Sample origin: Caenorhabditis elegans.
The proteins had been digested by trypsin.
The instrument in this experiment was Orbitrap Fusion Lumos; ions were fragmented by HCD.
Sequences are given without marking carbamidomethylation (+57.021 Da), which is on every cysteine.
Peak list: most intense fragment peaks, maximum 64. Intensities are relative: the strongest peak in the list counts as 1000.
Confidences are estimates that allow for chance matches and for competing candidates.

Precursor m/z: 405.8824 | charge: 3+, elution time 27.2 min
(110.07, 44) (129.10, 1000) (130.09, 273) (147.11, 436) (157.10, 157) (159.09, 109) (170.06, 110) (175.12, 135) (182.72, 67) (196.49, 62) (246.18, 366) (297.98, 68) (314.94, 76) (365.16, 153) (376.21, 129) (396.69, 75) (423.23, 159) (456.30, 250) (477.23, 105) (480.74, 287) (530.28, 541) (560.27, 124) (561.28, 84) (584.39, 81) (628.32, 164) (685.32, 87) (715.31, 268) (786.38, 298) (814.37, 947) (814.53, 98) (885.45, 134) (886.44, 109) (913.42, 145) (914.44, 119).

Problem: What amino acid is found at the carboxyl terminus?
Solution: K (lysine).

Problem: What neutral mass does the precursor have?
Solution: Evaluating 3 × (m/z − 1.00728) gives 1214.625 Da.

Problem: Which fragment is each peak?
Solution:
mz,ion
147.11,y1+
246.18,y2+
423.23,y7++
480.74,y8++
530.28,y9++
157.10,b2+
130.09,y1-NH3+
129.10,a2+

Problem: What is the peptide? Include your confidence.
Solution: GVVDRQEGEVK, 99%

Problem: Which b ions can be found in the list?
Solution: b2.

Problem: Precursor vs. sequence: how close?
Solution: Theoretical m/z 405.8824; mass error -0.1 ppm.

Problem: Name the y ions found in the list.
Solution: y1, y2, y7, y8 and y9.

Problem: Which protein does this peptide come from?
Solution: Nematode polyprotein allergen related, post-translationnally cleaved, the diverse 14.5 kDa cleavage products bind lipids and retinol (164.6 kD) (Npa-1) (npa-1, G5EF32), residues 364 to 374; the same sequence is also encoded elsewhere (other genes: 1).